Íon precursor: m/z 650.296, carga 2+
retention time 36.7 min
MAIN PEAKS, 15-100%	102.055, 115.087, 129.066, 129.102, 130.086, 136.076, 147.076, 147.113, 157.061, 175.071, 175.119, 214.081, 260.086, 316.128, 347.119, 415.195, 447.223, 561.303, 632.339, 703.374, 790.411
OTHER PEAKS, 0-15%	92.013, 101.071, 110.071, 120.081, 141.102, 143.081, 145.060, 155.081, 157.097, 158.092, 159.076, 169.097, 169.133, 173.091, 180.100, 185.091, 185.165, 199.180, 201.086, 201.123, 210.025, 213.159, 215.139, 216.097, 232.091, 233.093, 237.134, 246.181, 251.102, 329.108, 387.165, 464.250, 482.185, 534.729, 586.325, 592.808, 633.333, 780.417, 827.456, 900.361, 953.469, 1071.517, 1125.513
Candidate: SSGDYSAAPW[+31.9898]VK, probable
Mods: dioxidation on W10
Formula: C57H82N14O21
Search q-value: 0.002
Protein match: VCBS repeat-containing protein (PANT1444_LOCUS15376, A0A7S0EZN5)
Residues: 173-184
Residues whose order the peaks leave open: none
Marked peaks: 115.087 [int. AA-CO], 129.102 [y1-H2O], 130.086 [y1-NH3], 136.076 [imm Y], 141.102 [int. AP-CO], 143.081 [int. AA], 145.060 [int. SG], 147.076 [a2], 147.113 [y1], 157.061 [b2-H2O], 159.076 [int. SA], 169.097 [int. AP], 175.071 [b2], 214.081 [b3-H2O], 232.091 [b3], 233.093 [int. YS-H2O], 246.181 [y2], 251.102 [int. YS], 260.086 [int. SGD], 316.128 [int. PW[+31.9898]], 329.108 [b4-H2O], 347.119 [b4], 387.165 [int. APW[+31.9898]], 415.195 [int. PW[+31.9898]V], 447.223 [y3-NH3], 464.250 [y3], 561.303 [y4], 632.339 [y5], 703.374 [y6], 790.411 [y7], 953.469 [y8], 1125.513 [y10]

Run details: Taxonomy: Phaeocystis antarctica. The study examines how the Antarctic haptophyte Phaeocystis antarctica responds to a matrix of iron and vitamin B12 conditions, testing whether it requires B12. Cultures were analysed by label-free shotgun proteomics with proteogenomics, which detected a B12-independent methionine synthase fusion protein (MetE-fusion). For digestion, trypsin was used. The mass spectrometer was Q Exactive.